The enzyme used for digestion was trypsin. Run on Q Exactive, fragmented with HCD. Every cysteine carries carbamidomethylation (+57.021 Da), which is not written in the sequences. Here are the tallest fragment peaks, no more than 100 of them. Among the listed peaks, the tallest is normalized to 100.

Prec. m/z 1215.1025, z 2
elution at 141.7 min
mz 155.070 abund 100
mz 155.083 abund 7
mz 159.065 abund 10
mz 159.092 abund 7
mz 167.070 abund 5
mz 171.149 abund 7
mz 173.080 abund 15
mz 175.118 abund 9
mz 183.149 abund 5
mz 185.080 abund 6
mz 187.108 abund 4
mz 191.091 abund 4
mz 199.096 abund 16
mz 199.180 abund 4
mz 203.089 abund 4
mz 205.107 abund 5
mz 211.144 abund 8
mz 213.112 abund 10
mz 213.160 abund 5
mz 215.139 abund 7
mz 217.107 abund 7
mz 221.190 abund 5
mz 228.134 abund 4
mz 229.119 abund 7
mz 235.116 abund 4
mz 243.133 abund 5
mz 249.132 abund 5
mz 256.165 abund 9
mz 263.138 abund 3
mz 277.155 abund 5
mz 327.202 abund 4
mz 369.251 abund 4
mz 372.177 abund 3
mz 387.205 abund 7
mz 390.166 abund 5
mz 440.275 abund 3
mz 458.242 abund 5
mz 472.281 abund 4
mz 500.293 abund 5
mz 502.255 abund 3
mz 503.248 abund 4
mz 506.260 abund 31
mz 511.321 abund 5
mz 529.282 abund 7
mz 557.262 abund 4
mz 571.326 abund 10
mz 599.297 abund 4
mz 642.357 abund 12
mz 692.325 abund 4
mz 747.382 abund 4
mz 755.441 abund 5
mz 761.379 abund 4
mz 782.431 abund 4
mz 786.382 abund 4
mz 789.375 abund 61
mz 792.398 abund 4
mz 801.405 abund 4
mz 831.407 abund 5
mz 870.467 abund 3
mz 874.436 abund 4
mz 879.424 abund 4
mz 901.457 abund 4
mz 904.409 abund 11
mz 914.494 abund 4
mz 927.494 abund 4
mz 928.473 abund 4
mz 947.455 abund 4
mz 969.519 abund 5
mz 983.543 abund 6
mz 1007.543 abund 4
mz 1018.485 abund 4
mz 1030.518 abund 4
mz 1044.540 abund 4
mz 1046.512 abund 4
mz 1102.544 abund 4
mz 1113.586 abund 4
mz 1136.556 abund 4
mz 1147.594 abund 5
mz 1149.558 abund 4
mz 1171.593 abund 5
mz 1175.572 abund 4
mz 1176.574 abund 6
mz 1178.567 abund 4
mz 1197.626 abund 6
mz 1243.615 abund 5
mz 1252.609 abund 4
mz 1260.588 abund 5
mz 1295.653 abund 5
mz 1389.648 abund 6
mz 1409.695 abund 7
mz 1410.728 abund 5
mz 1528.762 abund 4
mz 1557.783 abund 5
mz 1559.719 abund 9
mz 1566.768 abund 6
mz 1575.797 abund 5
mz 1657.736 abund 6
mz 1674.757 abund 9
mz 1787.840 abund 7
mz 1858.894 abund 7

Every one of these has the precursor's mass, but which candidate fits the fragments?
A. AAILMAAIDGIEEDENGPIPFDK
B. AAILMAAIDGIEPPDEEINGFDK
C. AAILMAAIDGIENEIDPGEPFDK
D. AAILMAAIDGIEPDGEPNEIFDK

Option C: AAILMAAIDGIENEIDPGEPFDK. Count the b and y ions that match: 14 for A, 13 for B, 17 for C and 13 for D.

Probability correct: 99%
Peaks accounted for: 256.165 b3, 369.251 b4, 387.205 internal-LMAA, 500.293 b5, 506.260 y4, 571.326 b6, 642.357 b7, 692.325 y6, 755.441 b8, 789.375 y7, 870.467 b9, 904.409 y8, 927.494 b10, 1260.588 y11, 1559.719 y14, 1657.736 y15-NH3, 1674.757 y15, 1787.840 y16, 1858.894 y17